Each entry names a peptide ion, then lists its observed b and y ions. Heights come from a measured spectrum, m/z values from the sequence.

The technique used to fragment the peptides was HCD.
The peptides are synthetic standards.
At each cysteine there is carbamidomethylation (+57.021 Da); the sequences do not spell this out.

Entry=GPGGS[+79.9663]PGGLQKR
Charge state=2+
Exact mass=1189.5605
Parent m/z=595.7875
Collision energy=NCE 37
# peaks
- 155.081=210 "b2"
- 175.119=330 "y1"
- 212.103=150 "b3"
- 269.124=70 "b4"
- 303.214=80 "y2"
- 378.230=160 "y7(2+)"
- 431.272=80 "y3"
- 601.378=120 "y5"
- 658.399=250 "y6"
- 755.452=1000 "y7"
- 1036.494=60 "y10"

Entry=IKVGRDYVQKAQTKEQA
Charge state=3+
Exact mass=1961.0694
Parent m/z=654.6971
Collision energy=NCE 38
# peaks
- 218.114=468 "y2"
- 242.186=646 "b2"
- 335.206=101 "b6(2+)"
- 341.255=316 "b3"
- 347.156=165 "y3"
- 416.737=177 "b7(2+)"
- 466.272=190 "b8(2+)"
- 475.251=684 "y4"
- 530.301=266 "b9(2+)"
- 554.377=152 "b5"
- 576.299=899 "y5"
- 594.348=165 "b10(2+)"
- 629.867=570 "b11(2+)"
- 669.404=557 "b6"
- 704.357=405 "y6"
- 744.420=253 "b13(2+)"
- 775.394=658 "y7"
- 811.418=253 "y14(2+)"
- 832.468=658 "b7"
- 860.952=709 "y15(2+)"
- 872.989=190 "b15(2+)"
- 925.000=190 "y16(2+)"
- 931.536=1000 "b8"
- 1059.595=874 "b9"
- 1187.690=215 "b10"
- 1258.727=114 "b11"
- 1386.785=89 "b12"

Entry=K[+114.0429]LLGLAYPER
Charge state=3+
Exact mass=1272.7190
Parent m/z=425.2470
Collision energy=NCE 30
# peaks
- 175.119=200 "y1"
- 201.111=200 "y3(2+)"
- 282.642=40 "y4(2+)"
- 304.162=70 "y2"
- 356.229=50 "b2"
- 401.214=1000 "y3"
- 403.214=10 "y7(2+)"
- 469.313=40 "b3"
- 526.335=160 "b4"
- 564.278=280 "y4"
- 635.315=260 "y5"
- 639.419=190 "b5"
- 710.456=300 "b6"
- 748.399=10 "y6"
- 805.420=80 "y7"
- 873.519=10 "b7"

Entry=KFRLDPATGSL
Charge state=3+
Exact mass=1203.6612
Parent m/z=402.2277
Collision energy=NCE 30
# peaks
- 132.102=1000 "y1"
- 219.134=280 "y2"
- 330.695=240 "b5(2+)"
- 379.221=120 "b6(2+)"
- 414.740=350 "b7(2+)"
- 432.272=30 "b3"
- 448.240=30 "y5"
- 465.256=200 "y9(2+)"
- 493.775=280 "b9(2+)"
- 537.291=140 "b10(2+)"
- 545.356=20 "b4"
- 660.383=480 "b5"
- 757.436=30 "b6"
- 828.473=140 "b7"
- 929.520=20 "b8"
- 986.542=90 "b9"

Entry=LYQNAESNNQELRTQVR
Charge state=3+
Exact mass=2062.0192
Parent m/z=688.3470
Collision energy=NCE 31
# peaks
- 175.119=50 "y1"
- 277.155=130 "b2"
- 386.743=30 "y6(2+)"
- 405.213=60 "b3"
- 451.264=20 "y7(2+)"
- 503.294=10 "y4"
- 515.294=20 "y8(2+)"
- 519.256=20 "b4"
- 572.315=50 "y9(2+)"
- 590.293=290 "b5"
- 629.337=100 "y10(2+)"
- 672.853=440 "y11(2+)"
- 737.374=510 "y12(2+)"
- 772.479=10 "y6"
- 772.892=480 "y13(2+)"
- 829.914=1000 "y14(2+)"
- 893.943=770 "y15(2+)"
- 975.475=120 "y16(2+)"

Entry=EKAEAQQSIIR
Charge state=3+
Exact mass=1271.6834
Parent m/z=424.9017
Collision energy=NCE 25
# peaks
- 175.119=160 "y1"
- 201.147=20 "y3(2+)"
- 244.663=20 "y4(2+)"
- 258.145=20 "b2"
- 288.203=390 "y2"
- 308.692=30 "y5(2+)"
- 329.182=40 "b3"
- 393.193=20 "b7(2+)"
- 401.287=340 "y3"
- 436.709=20 "b8(2+)"
- 458.225=50 "b4"
- 488.319=1000 "y4"
- 493.251=80 "b9(2+)"
- 529.262=90 "b5"
- 572.328=10 "y10(2+)"
- 616.378=540 "y5"
- 657.320=100 "b6"
- 744.436=10 "y6"
- 785.379=20 "b7"

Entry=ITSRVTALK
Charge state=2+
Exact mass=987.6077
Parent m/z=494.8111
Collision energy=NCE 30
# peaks
- 147.113=890 "y1"
- 215.139=40 "b2"
- 260.197=390 "y2"
- 329.698=70 "b6(2+)"
- 331.234=110 "y3"
- 365.216=60 "b7(2+)"
- 421.758=20 "b8(2+)"
- 432.282=60 "y4"
- 458.272=30 "b4"
- 557.341=130 "b5"
- 658.388=220 "b6"
- 729.425=1000 "b7"
- 842.509=660 "b8"

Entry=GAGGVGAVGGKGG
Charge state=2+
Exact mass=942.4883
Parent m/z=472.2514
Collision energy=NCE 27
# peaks
- 129.066=130 "b2"
- 133.061=30 "y2"
- 186.087=50 "b3"
- 243.109=250 "b4"
- 261.156=50 "y3"
- 318.177=70 "y4"
- 342.177=300 "b5"
- 351.201=30 "y9(2+)"
- 375.199=380 "y5"
- 399.199=30 "b6"
- 408.222=40 "y11(2+)"
- 443.741=20 "y12(2+)"
- 474.267=280 "y6"
- 545.304=120 "y7"
- 569.304=40 "b8"
- 602.326=1000 "y8"
- 626.326=10 "b9"
- 701.394=100 "y9"
- 758.416=60 "y10"
- 815.437=200 "y11"

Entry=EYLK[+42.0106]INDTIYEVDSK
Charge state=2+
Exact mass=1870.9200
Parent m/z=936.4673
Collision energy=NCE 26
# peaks
- 234.145=90 "y2"
- 293.113=220 "b2"
- 349.172=190 "y3"
- 406.197=70 "b3"
- 448.240=130 "y4"
- 576.303=290 "b4"
- 577.283=160 "y5"
- 689.387=80 "b5"
- 733.872=130 "y12(2+)"
- 740.346=250 "y6"
- 790.414=130 "y13(2+)"
- 853.430=80 "y7"
- 918.457=40 "b7"
- 954.478=120 "y8"
- 1069.505=160 "y9"
- 1183.548=1000 "y10"
- 1296.632=790 "y11"
- 1466.737=220 "y12"
- 1579.821=30 "y13"

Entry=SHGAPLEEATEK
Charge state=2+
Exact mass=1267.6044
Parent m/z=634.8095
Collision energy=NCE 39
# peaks
- 147.113=170 "y1"
- 225.098=1000 "b2"
- 276.155=90 "y2"
- 282.120=640 "b3"
- 353.157=260 "b4"
- 377.203=140 "y3"
- 448.240=190 "y4"
- 450.210=10 "b5"
- 563.294=50 "b6"
- 577.283=110 "y5"
- 591.293=30 "y11(2+)"
- 692.336=80 "b7"
- 706.325=80 "y6"
- 819.409=10 "y7"
- 821.379=70 "b8"
- 892.416=30 "b9"
- 916.462=310 "y8"
- 987.499=40 "y9"
- 1044.521=190 "y10"